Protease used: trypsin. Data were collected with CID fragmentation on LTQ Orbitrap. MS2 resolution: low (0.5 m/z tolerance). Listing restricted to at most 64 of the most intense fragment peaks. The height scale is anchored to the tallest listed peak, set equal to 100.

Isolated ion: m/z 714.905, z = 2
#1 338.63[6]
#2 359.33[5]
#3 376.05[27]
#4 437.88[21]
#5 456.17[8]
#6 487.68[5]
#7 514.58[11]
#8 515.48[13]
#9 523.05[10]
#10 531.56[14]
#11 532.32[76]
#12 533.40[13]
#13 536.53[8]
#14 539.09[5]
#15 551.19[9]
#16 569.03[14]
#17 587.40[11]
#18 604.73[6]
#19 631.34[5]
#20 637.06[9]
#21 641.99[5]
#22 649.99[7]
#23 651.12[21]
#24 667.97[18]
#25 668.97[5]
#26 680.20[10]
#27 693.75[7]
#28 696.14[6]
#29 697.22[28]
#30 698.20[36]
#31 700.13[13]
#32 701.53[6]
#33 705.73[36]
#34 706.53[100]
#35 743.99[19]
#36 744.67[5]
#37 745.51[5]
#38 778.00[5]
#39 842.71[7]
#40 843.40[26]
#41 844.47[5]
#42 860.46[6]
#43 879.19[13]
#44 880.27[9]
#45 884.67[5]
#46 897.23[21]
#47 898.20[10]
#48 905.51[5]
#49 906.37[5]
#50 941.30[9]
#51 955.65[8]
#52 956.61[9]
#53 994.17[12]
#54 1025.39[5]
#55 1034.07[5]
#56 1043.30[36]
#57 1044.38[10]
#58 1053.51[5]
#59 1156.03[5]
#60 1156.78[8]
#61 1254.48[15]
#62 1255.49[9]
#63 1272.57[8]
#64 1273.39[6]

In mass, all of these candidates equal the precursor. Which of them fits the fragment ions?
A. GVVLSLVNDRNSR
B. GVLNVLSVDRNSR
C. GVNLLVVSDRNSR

It is A, GVVLSLVNDRNSR.

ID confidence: 99%
Labelled peaks: 376.05 = y3, 437.88 = b5-H2O, 456.17 = b5, 532.32 = y4, 533.40 = y4 M+1, 551.19 = b6-H2O, 569.03 = b6, 587.40 = y10^2, 705.73 = parent-H2O^2, 706.53 = parent-NH3^2, 879.19 = b9-H2O, 897.23 = b9, 898.20 = b9 M+1, 1025.39 = a10, 1043.30 = y9-NH3, 1044.38 = y9-NH3 M+1, 1053.51 = b10, 1254.48 = b12, 1255.49 = b12 M+1, 1272.57 = y11, 1273.39 = y11 M+1